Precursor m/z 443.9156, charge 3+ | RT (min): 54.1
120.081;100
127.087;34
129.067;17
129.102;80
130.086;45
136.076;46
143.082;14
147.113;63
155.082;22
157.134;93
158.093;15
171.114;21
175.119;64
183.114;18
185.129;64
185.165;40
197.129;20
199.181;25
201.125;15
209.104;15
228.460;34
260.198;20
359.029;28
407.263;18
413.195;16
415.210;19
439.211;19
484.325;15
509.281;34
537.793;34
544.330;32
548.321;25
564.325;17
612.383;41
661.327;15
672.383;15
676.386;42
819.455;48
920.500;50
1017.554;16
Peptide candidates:
1. LAAGPTFQHFLK - 0.99
Modifications: none
Elemental formula: C64H96N16O15
Theoretical neutral mass: 1328.7241 Da
Share of listed intensity explained: 60%
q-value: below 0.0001
Protein: Mitochondrial tRNA methylthiotransferase CDK5RAP1 (CDK5RAP1, Q96SZ6)
Position in protein: 59-70
Species: Homo sapiens
Order taken from the database: L1-A2
Peak annotations: y1 at 147.113, y2 at 260.198, y3 at 407.263, y4 at 544.330, y5 at 672.383, y6 at 819.455, y7 at 920.500, y8 at 1017.554, y8++ at 509.281, y9++ at 537.793, b2 at 185.129, y1-H2O at 129.102, y1-NH3 at 130.086, a2 at 157.134, GP-CO internal at 127.087, AG internal at 129.067, AA internal at 143.082, GP internal at 155.082, FQH internal at 413.195, imm F at 120.081

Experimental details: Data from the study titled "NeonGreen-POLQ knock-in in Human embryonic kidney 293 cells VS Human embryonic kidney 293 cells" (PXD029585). Sample origin: Homo sapiens. Recorded for this sample: strain: HEK-293T; material: nuclear extract; extract: mNeonGreen-Trap immunoprecipitation. Proteins were proteolysed with trypsin. The measurements used Orbitrap Exploris 480 as the mass spectrometer and HCD for fragmentation.